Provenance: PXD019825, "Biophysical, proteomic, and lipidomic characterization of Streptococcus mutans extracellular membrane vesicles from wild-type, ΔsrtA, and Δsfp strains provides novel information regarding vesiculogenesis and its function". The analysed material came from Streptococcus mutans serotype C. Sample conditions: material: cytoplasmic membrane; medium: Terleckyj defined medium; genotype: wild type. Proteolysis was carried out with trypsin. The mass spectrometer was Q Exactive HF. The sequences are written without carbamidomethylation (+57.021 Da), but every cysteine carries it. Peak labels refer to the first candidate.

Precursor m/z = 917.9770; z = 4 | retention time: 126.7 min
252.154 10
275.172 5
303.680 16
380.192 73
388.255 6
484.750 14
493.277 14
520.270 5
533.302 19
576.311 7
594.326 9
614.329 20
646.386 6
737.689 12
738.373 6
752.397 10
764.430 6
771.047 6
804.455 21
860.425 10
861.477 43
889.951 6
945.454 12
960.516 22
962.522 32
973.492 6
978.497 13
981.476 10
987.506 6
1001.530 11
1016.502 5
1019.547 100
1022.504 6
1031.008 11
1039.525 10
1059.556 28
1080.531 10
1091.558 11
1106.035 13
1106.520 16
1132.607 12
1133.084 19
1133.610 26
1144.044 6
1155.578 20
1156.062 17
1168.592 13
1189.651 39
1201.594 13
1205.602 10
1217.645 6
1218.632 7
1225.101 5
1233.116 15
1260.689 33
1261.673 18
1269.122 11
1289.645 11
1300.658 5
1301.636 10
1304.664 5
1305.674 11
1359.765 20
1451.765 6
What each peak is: y11 (1019.55), b3 (380.19), y9 (861.48), y13 (1189.65), y14 (1260.69), y10 (962.52), y23++ (1059.56), y8 (804.46), y15 (1359.77), b22++ (1155.58), y24++ (1133.08), y5 (533.30), y26++ (1233.12), b4 (493.28), b9 (978.50), y25++ (1168.59), b21++ (1106.04), b21+++ (737.69), y27++ (1289.65), b10 (1091.56), b25++ (1269.12), y11-H2O (1001.53), b7 (752.40), b5 (594.33), b5-H2O (576.31), y21++ (987.51), y6 (646.39)
Interpretation: IHELTTGPEILEAFGSHGLDAVVAGIGTGGTITGISR with a sodium ion in place of a proton (+21.982 Da); the site is not settled
Match probability: 0.90
Organism: Streptococcus mutans; Measured neutral mass: 3667.879 Da